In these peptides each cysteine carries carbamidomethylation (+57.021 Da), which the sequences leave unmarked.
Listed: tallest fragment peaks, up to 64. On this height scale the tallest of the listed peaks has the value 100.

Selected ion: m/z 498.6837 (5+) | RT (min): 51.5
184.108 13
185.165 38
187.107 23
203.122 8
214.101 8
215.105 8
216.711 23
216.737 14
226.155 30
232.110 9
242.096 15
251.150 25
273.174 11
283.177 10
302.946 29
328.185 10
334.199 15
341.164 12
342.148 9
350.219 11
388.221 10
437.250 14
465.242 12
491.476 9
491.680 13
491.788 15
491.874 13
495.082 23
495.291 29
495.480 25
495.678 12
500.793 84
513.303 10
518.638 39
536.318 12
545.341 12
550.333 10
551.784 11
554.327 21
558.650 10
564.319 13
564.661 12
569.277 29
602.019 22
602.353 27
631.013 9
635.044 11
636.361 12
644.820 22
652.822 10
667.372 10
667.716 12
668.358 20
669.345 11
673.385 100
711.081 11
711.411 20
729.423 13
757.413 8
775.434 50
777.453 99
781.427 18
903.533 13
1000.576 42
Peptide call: QMVIDVLHPGKATVPKTEIREK
Assignment confidence: 0.99
Modifications: none; Molecular formula: C110H189N31O32S; Monoisotopic mass: 2488.3836 Da; Error: -0.6 ppm; Bond coverage: 12 of 21; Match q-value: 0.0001; Taxon: Homo sapiens; Measured neutral mass: 2488.382 Da; Residues the ladder does not order: Q1-V3, P9-K11, A12-T13, T17-E18, I19-K22
Ion assignments:
int. PK 226.155
a2 232.110
b2-H2O 242.096
int. LH 251.150
y4²⁺ 273.174
int. PGK 283.177
int. VID 328.185
y8³⁺ 334.199
b3-H2O 341.164
b3-NH3 342.148
int. VLH 350.219
y6²⁺ 388.221
y8-H2O²⁺ 491.788
prec-H2O⁵⁺ 495.082
y8²⁺ 500.793
y14³⁺ 518.638
y4 545.341
y9²⁺ 550.333
int. PGKATV 554.327
y15³⁺ 564.319
b5-H2O 569.277
y16³⁺ 602.019
y16³⁺ M+1 602.353
y17³⁺ 635.044
y11²⁺ 636.361
y18³⁺ 673.385
y19³⁺ 711.081
y19³⁺ M+1 711.411
y6-H2O 757.413
y6 775.434
y14²⁺ 777.453
b7-H2O 781.427
y7 903.533
y8 1000.576

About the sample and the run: In terms of species, the sample is from Homo sapiens. Sample details: strain: HEK293; material: cells; extract: FLAG immunoprecipitation. The sample was digested using trypsin. MS2 spectra: HCD, acquired on Q Exactive HF.